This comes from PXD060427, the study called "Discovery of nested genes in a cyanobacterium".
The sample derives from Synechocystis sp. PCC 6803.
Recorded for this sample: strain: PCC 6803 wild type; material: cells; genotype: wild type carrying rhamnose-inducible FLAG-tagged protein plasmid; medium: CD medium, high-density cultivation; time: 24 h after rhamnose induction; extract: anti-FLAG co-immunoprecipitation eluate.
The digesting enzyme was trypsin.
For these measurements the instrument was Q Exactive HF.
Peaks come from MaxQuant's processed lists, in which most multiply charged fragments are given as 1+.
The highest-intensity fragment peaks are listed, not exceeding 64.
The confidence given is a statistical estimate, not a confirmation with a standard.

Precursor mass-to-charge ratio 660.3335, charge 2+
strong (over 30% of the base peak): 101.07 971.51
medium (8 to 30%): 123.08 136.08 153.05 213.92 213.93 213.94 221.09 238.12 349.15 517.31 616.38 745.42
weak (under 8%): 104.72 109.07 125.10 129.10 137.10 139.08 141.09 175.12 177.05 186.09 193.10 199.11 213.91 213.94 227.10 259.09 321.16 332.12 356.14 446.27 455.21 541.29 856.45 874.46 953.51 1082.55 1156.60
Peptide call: YGQPEEVAGTIR 0.99
Precursor mass error: +0.5 ppm | Explained intensity: 74% | Bond coverage: 9 of 11 | Protein's organism: Synechocystis sp. | Measured neutral mass: 1318.652 Da | Residues the ladder does not order: G9-I11
Peaks accounted for: 971.51 y9, 101.07 Imm-Q, 136.08 Imm-Y, 745.42 y7, 517.31 y5, 616.38 y6, 349.15 b3, 221.09 b2, 874.46 y8, 356.14 internal PEE, 227.10 internal PE, 446.27 y4, 175.12 y1, 1156.60 y11, 199.11 internal PE-CO, 259.09 internal EE, 455.21 internal PEEV, 186.09 internal GQ, 332.12 b3-NH3, 856.45 y8-H2O, 541.29 y10-H2O²⁺, 321.16 a3, 1082.55 y10-NH3, 953.51 y9-H2O, 193.10 a2